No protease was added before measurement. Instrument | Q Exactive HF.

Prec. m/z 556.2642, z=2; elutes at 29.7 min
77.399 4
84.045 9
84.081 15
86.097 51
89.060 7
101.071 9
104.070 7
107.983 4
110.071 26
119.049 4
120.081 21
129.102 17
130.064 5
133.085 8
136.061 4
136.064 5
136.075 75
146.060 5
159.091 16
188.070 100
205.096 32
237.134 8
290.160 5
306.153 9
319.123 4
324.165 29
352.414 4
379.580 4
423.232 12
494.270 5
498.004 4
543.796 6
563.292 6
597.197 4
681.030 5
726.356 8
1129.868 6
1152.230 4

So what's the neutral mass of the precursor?
Neutral mass: 1110.514 Da; formula: (m/z − 1.00728) × 2.

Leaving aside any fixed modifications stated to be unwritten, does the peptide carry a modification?
Modifications to report: none.

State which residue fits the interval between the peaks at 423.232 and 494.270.
The spacing comes out at 71.038. That corresponds to alanine (A), residue mass 71.037.

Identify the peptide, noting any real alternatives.
SVHVASYYW, 0.99

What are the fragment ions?
  136.08 imm Y
  205.10 y1
  324.17 b3
  110.07 imm H
  159.09 imm W
  423.23 b4
  306.15 b3-H2O
  726.36 b7-H2O
  563.29 b6-H2O
  494.27 b5

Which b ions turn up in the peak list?
b3, b4 and b5.

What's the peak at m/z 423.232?
m/z 423.232 represents b4, namely the first 4 residues (SVHV), charge 1+.